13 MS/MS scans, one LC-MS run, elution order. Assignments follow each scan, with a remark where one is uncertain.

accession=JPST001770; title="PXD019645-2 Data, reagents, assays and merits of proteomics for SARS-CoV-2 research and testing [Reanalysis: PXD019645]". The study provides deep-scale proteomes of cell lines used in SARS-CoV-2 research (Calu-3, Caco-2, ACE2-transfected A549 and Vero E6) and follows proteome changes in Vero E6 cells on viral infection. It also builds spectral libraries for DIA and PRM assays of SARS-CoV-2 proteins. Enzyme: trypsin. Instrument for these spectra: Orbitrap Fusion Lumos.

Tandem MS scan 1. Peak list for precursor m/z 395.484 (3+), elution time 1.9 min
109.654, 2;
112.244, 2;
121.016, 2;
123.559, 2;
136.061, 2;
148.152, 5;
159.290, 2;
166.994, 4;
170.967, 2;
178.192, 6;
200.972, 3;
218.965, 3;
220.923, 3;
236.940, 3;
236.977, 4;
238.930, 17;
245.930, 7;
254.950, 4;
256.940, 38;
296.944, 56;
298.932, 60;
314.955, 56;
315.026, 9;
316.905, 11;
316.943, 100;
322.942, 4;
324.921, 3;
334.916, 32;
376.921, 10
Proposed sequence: unassigned

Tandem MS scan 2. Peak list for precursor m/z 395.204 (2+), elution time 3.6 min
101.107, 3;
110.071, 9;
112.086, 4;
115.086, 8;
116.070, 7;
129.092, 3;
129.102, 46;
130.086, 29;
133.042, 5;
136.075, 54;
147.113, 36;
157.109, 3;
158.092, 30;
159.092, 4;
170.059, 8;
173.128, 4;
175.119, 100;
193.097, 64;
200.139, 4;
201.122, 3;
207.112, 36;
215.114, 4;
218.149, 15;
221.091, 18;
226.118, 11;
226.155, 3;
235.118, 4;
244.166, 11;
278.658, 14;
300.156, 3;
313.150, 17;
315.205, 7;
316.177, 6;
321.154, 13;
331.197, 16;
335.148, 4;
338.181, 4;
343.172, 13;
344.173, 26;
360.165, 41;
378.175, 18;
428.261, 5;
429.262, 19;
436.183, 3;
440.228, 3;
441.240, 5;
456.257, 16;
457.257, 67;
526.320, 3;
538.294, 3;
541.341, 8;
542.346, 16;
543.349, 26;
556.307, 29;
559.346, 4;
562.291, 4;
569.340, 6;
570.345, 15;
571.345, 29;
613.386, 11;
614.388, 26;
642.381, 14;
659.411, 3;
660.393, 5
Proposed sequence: no reliable match

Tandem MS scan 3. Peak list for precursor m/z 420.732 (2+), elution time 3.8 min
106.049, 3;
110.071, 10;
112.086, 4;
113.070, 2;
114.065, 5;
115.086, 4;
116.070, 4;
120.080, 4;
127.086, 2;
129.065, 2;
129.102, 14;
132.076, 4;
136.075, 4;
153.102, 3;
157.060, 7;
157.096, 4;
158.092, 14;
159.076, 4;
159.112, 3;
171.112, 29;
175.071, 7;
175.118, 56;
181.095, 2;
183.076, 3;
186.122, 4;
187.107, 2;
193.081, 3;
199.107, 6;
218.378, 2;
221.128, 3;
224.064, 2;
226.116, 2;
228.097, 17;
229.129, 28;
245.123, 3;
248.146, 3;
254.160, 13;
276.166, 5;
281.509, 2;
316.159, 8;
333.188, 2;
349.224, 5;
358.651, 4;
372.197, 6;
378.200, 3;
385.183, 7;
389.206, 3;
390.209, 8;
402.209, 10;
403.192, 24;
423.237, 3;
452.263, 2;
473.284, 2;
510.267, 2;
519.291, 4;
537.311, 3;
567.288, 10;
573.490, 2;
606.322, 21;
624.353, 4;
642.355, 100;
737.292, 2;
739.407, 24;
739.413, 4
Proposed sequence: TPPRPVSS - 35%
Explained peaks:
106.049, 3 "y1";
110.071, 10 "unknown";
112.086, 4 "R-NH3 immonium";
113.070, 2 "unknown";
114.065, 5 "unknown";
115.086, 4 "unknown";
116.070, 4 "unknown";
120.080, 4 "unknown";
127.086, 2 "unknown";
129.065, 2 "unknown";
129.102, 14 "unknown";
132.076, 4 "unknown";
136.075, 4 "unknown";
153.102, 3 "unknown";
157.060, 7 "unknown";
157.096, 4 "unknown";
158.092, 14 "unknown";
159.076, 4 "unknown";
159.112, 3 "unknown";
171.112, 29 "a2";
175.071, 7 "y2-H2O";
175.118, 56 "unknown";
181.095, 2 "b2-H2O";
183.076, 3 "unknown";
186.122, 4 "unknown";
187.107, 2 "unknown";
193.081, 3 "y2";
199.107, 6 "b2";
218.378, 2 "unknown";
221.128, 3 "unknown";
224.064, 2 "unknown";
226.116, 2 "unknown";
228.097, 17 "unknown";
229.129, 28 "unknown";
245.123, 3 "unknown";
248.146, 3 "unknown";
254.160, 13 "unknown";
276.166, 5 "unknown";
281.509, 2 "unknown";
316.159, 8 "unknown";
333.188, 2 "unknown";
349.224, 5 "unknown";
358.651, 4 "unknown";
372.197, 6 "unknown";
378.200, 3 "unknown";
385.183, 7 "unknown";
389.206, 3 "y4";
390.209, 8 "unknown";
402.209, 10 "unknown";
403.192, 24 "unknown";
423.237, 3 "unknown";
452.263, 2 "b4";
473.284, 2 "unknown";
510.267, 2 "unknown";
519.291, 4 "unknown";
537.311, 3 "int(PRPVS)";
567.288, 10 "unknown";
573.490, 2 "unknown";
606.322, 21 "unknown";
624.353, 4 "y6-H2O";
642.355, 100 "y6";
737.292, 2 "unknown";
739.407, 24 "y7";
739.413, 4 "unknown"

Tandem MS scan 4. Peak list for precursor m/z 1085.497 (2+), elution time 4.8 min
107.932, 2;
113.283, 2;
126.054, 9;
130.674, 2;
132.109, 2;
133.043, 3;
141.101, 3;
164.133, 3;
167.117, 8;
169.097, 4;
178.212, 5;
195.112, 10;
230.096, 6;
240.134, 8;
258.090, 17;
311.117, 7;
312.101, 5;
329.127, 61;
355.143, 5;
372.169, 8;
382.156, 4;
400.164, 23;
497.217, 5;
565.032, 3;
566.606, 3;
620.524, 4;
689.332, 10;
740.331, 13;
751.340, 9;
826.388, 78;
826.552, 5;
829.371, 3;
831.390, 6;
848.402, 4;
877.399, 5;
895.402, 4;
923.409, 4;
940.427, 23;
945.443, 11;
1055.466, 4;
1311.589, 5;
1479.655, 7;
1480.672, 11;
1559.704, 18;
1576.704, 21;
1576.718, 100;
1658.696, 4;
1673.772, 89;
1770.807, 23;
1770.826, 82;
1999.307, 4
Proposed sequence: not identified

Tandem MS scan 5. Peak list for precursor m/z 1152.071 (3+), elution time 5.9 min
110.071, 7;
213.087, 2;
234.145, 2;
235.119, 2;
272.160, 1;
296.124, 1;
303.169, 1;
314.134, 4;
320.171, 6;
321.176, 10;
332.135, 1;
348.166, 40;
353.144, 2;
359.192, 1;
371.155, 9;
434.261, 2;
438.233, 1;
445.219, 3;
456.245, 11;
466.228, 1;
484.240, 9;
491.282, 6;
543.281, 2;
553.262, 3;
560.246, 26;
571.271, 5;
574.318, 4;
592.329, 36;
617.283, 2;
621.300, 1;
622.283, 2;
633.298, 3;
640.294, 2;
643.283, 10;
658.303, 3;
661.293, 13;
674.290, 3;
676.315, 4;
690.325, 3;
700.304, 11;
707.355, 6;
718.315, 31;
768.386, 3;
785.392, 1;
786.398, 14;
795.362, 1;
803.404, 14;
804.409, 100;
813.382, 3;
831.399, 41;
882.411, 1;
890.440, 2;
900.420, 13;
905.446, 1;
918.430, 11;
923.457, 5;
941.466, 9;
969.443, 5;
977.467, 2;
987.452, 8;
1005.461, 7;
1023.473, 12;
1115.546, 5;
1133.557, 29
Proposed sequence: no confident match

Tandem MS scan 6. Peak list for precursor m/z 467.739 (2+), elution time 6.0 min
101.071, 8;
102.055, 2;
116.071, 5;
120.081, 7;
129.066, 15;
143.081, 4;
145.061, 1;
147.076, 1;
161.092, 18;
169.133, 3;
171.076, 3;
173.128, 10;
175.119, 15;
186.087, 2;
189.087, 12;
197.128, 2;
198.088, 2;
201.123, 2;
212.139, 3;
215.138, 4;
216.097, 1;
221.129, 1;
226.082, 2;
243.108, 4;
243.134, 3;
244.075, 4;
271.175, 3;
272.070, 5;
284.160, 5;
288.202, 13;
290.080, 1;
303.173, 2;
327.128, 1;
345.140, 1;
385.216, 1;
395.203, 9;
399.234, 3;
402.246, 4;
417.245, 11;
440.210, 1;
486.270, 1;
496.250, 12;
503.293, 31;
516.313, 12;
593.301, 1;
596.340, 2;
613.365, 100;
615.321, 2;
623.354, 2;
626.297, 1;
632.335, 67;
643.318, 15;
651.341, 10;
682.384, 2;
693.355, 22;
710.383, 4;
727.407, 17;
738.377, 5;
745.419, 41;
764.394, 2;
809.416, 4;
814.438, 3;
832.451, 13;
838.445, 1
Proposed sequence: no reliable match

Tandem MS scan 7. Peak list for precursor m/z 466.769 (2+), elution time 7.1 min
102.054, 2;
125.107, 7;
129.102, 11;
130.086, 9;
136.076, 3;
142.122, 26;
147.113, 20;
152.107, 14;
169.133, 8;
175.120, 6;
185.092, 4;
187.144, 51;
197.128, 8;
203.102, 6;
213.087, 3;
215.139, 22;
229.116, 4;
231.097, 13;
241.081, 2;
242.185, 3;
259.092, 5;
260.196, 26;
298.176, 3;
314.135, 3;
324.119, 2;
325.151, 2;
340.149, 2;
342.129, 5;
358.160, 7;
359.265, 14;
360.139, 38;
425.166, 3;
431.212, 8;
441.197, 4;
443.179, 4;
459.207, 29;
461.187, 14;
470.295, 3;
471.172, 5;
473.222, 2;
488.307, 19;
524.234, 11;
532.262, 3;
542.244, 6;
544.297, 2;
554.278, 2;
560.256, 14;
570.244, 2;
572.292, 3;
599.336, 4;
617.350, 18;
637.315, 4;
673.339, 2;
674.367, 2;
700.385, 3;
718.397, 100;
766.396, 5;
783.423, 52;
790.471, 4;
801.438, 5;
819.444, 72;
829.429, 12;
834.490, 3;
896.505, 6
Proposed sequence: LTTEEVIK - 98%
Explained peaks:
102.054, 2 "E immonium";
125.107, 7 "unknown";
129.102, 11 "y1-H2O";
130.086, 9 "y1-NH3";
136.076, 3 "unknown";
142.122, 26 "unknown";
147.113, 20 "y1";
152.107, 14 "unknown";
169.133, 8 "unknown";
175.120, 6 "unknown";
185.092, 4 "int(TT-H2O)";
187.144, 51 "a2";
197.128, 8 "b2-H2O";
203.102, 6 "int(TT)";
213.087, 3 "int(TE-H2O)";
215.139, 22 "b2";
229.116, 4 "int(EV)";
231.097, 13 "int(TE)";
241.081, 2 "int(EE-H2O)";
242.185, 3 "y2-H2O";
259.092, 5 "int(EE)";
260.196, 26 "y2";
298.176, 3 "b3-H2O";
314.135, 3 "unknown";
324.119, 2 "unknown";
325.151, 2 "unknown";
340.149, 2 "int(EEV-H2O)";
342.129, 5 "int(TEE-H2O)";
358.160, 7 "int(EEV)";
359.265, 14 "y3";
360.139, 38 "int(TEE)";
425.166, 3 "unknown";
431.212, 8 "unknown";
441.197, 4 "unknown";
443.179, 4 "unknown";
459.207, 29 "int(TEEV)";
461.187, 14 "int(TTEE)";
470.295, 3 "y4-H2O";
471.172, 5 "unknown";
473.222, 2 "unknown";
488.307, 19 "y4";
524.234, 11 "unknown";
532.262, 3 "unknown";
542.244, 6 "unknown";
544.297, 2 "unknown";
554.278, 2 "unknown";
560.256, 14 "unknown";
570.244, 2 "unknown";
572.292, 3 "unknown";
599.336, 4 "y5-H2O";
617.350, 18 "y5";
637.315, 4 "unknown";
673.339, 2 "b6";
674.367, 2 "unknown";
700.385, 3 "y6-H2O";
718.397, 100 "y6";
766.396, 5 "unknown";
783.423, 52 "unknown";
790.471, 4 "unknown";
801.438, 5 "y7-H2O";
819.444, 72 "y7";
829.429, 12 "unknown";
834.490, 3 "unknown";
896.505, 6 "unknown"

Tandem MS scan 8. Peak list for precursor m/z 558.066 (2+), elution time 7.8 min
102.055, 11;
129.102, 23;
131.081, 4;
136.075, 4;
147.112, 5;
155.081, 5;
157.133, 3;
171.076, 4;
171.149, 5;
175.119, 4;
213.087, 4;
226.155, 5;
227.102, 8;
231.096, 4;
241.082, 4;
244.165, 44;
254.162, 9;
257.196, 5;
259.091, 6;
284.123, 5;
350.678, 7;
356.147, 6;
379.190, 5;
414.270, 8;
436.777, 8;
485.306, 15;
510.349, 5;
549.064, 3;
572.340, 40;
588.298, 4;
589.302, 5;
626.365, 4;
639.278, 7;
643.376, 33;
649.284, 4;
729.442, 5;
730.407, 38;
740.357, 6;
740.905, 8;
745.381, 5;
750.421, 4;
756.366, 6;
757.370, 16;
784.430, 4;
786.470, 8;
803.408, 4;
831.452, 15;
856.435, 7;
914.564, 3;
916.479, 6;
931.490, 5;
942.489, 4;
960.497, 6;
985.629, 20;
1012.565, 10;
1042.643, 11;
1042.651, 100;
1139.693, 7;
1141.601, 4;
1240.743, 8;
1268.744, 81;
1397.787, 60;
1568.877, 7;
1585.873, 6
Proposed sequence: no confident match

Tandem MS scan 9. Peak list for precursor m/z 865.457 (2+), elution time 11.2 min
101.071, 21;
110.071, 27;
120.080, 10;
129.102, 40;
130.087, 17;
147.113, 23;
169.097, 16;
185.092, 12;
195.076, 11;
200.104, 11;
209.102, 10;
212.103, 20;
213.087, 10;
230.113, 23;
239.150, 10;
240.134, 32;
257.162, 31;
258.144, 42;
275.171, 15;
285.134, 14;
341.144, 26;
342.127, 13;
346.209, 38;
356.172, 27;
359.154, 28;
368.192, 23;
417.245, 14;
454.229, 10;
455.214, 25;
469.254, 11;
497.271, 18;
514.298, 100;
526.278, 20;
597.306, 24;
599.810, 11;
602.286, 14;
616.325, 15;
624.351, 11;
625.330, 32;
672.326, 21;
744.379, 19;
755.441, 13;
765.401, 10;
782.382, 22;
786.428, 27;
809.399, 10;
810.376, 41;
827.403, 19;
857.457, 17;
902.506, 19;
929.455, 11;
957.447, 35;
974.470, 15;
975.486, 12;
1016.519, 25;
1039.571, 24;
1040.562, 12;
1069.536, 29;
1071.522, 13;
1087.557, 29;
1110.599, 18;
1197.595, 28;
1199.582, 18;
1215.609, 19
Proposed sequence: none found

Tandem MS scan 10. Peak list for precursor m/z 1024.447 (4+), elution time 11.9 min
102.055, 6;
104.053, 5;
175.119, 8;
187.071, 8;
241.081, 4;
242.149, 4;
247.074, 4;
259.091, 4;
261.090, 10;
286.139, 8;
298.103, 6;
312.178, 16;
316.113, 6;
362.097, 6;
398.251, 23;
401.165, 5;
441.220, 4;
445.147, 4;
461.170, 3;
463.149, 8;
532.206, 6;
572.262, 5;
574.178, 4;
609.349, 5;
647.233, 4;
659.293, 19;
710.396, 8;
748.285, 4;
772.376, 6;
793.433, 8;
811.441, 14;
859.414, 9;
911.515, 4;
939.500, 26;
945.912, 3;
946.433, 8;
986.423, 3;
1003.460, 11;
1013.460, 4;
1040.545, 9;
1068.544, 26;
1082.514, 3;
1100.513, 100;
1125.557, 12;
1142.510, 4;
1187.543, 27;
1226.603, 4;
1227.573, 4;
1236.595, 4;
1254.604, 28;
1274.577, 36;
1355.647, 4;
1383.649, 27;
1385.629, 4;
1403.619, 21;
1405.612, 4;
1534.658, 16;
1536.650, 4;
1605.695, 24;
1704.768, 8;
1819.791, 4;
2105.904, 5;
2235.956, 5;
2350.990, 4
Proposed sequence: no reliable match

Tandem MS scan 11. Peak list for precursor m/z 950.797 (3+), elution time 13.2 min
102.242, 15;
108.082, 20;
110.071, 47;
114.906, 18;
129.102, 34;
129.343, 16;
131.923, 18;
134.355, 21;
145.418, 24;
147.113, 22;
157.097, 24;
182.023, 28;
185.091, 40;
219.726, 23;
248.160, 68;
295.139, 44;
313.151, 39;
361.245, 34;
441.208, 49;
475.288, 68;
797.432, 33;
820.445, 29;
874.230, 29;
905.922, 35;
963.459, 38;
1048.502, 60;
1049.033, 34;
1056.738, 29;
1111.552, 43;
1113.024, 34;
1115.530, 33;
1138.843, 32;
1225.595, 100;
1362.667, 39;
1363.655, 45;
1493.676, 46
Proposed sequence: ISNPSQQTALSMVMHNYESSGINITK - 90%
Explained peaks:
102.242, 15 "unknown";
108.082, 20 "unknown";
110.071, 47 "H immonium";
114.906, 18 "unknown";
129.102, 34 "y1-H2O";
129.343, 16 "unknown";
131.923, 18 "unknown";
134.355, 21 "unknown";
145.418, 24 "unknown";
147.113, 22 "y1";
157.097, 24 "int(PS-CO)";
182.023, 28 "unknown";
185.091, 40 "int(PS)";
219.726, 23 "unknown";
248.160, 68 "y2";
295.139, 44 "int(PSQ-H2O)";
313.151, 39 "int(PSQ)";
361.245, 34 "y3";
441.208, 49 "int(PSQQ)";
475.288, 68 "y4";
797.432, 33 "unknown";
820.445, 29 "unknown";
874.230, 29 "unknown";
905.922, 35 "y16++";
963.459, 38 "unknown";
1048.502, 60 "y19++";
1049.033, 34 "unknown";
1056.738, 29 "unknown";
1111.552, 43 "y10";
1113.024, 34 "unknown";
1115.530, 33 "unknown";
1138.843, 32 "unknown";
1225.595, 100 "y11";
1362.667, 39 "y12";
1363.655, 45 "unknown";
1493.676, 46 "y13"

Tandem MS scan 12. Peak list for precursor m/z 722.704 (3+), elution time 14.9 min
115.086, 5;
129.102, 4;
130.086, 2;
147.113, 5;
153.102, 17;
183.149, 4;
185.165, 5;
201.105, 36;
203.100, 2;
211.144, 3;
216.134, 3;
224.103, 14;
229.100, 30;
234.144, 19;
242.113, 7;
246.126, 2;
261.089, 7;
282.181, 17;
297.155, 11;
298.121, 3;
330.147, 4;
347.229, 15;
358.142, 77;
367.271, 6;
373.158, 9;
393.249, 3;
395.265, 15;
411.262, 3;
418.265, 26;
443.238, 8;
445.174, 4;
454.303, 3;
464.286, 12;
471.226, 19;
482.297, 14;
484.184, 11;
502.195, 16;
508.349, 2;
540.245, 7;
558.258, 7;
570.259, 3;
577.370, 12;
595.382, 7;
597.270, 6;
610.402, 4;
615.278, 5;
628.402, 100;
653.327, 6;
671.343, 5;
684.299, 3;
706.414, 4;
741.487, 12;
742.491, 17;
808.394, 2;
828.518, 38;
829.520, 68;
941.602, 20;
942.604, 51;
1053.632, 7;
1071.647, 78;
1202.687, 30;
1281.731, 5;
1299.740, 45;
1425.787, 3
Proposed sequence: no confident match

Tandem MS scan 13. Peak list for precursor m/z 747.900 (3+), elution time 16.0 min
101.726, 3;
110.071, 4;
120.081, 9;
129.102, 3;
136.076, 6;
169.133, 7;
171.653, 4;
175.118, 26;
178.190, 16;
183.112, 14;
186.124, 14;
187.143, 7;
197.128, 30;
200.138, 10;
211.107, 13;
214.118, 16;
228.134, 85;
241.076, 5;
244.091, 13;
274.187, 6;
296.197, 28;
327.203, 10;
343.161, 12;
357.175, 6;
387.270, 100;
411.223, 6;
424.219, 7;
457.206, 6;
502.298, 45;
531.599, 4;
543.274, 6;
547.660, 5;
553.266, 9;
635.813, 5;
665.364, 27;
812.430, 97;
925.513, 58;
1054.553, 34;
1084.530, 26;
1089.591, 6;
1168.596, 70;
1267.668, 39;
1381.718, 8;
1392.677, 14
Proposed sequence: no reliable match